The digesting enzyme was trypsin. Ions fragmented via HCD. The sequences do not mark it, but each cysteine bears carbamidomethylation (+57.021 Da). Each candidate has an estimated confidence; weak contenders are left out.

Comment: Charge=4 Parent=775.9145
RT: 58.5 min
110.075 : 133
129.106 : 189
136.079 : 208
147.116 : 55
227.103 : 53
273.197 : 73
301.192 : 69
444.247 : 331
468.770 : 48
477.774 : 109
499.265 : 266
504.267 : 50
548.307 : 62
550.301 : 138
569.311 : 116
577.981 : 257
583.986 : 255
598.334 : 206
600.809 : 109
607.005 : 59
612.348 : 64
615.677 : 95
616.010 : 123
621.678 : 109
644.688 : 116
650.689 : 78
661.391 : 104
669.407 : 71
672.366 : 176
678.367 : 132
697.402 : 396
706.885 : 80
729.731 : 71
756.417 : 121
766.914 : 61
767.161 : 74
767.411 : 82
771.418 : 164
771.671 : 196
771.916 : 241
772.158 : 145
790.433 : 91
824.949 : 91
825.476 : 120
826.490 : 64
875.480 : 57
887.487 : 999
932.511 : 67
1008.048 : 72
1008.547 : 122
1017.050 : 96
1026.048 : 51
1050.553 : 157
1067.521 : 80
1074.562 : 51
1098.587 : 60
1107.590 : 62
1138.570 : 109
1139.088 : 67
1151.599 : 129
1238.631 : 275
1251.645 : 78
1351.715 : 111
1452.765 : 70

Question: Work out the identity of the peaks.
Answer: 227.10 -> internal PE, 444.25 -> y8²⁺, 468.77 -> b8-H2O²⁺, 477.77 -> b8²⁺, 499.27 -> b4, 548.31 -> y5, 550.30 -> b14³⁺, 583.99 -> b15³⁺, 598.33 -> b5, 600.81 -> b10²⁺, 621.68 -> b16³⁺, 650.69 -> b17³⁺, 661.39 -> y6, 669.41 -> a6, 697.40 -> b6, 706.89 -> b12²⁺, 756.42 -> b13²⁺, 771.42 -> parent-H2O⁴⁺, 771.67 -> parent-H2O⁴⁺ 13C, 771.92 -> parent-H2O⁴⁺ 13C2, 790.43 -> y7, 824.95 -> b14²⁺, 875.48 -> b15²⁺, 887.49 -> y8, 1008.55 -> y18²⁺, 1017.05 -> b18-H2O²⁺, 1026.05 -> b18²⁺, 1050.55 -> y9, 1098.59 -> b19-H2O²⁺, 1107.59 -> b19²⁺, 1151.60 -> y10, 1238.63 -> y11, 1351.72 -> y12, 1452.77 -> y13

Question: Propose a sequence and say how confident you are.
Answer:
* RLNDVVKEMDIVVHTLSTYPELNSSIK (very strong)